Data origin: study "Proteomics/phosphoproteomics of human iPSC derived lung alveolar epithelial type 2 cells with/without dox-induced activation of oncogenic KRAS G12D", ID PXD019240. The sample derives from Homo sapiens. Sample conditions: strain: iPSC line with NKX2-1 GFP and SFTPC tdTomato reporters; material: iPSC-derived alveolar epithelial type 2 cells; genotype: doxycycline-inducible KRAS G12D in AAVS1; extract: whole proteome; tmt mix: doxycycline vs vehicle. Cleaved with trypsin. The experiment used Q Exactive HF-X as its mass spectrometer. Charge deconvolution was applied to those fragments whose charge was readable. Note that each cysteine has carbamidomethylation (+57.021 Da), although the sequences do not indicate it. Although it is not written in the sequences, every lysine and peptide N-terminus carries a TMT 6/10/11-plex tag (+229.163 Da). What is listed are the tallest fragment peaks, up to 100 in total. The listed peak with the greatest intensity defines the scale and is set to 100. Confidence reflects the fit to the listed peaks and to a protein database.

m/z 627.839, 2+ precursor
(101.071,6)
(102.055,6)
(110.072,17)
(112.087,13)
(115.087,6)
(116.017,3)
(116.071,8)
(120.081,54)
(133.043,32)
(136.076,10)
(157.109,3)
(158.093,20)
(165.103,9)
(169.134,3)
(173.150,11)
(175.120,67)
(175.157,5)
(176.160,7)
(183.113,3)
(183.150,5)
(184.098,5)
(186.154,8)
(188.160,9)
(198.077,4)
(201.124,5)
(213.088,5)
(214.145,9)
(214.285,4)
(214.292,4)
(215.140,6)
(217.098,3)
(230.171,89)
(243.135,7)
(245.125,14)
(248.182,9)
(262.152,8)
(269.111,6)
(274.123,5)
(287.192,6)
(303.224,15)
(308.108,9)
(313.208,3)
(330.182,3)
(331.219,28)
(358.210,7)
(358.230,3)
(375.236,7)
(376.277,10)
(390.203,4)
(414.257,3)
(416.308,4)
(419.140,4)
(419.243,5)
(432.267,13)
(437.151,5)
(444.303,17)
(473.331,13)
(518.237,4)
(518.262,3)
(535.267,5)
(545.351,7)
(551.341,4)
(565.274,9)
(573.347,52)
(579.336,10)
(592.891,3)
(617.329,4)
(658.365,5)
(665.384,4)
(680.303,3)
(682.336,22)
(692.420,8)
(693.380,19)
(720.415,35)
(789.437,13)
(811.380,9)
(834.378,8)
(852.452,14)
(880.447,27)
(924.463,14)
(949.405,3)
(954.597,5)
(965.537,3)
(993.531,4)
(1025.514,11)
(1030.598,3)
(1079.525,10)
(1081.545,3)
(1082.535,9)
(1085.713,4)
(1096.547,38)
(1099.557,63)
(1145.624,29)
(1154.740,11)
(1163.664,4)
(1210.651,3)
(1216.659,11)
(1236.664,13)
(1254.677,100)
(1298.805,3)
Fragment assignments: 175.12 y1 +R, 262.15 y2 +S, 375.24 y3 +L, 535.27 y4 +C, 682.34 y5 +F, 811.38 y6 +E, 924.46 y7 +L, 331.22 b1 +T, 444.30 b2 +L, 573.35 b3 +E, 720.42 b4 +F, 880.45 b5 +C, 993.53 b6 +L, 157.11 y1-18, 158.09 y1-17, 245.13 y2-17, 358.21 y3-17, 518.24 y4-17, 303.22 a1, 416.31 a2, 545.35 a3, 692.42 a4, 852.45 a5, 965.54 a6, 1254.68 precursor, 390.20 internal LEF, 419.14 internal EFC-18, 437.15 internal EFC, 102.06 Imm-E, 112.09 Imm-R-17, 120.08 Imm-F, 133.04 Imm-C(cam), 230.17 intact tag
Sequence: TLEFCLSR
Assignment confidence: secure
Next best: nothing close
Elemental formula: C52[13C]4H92N13[15N]O16S
Intensity explained: 56%
Bonds covered: 7 of 7
Source protein: La-related protein 4B (LARP4B, Q92615)
Position in protein: 163-170
Order not shown by the fragments: none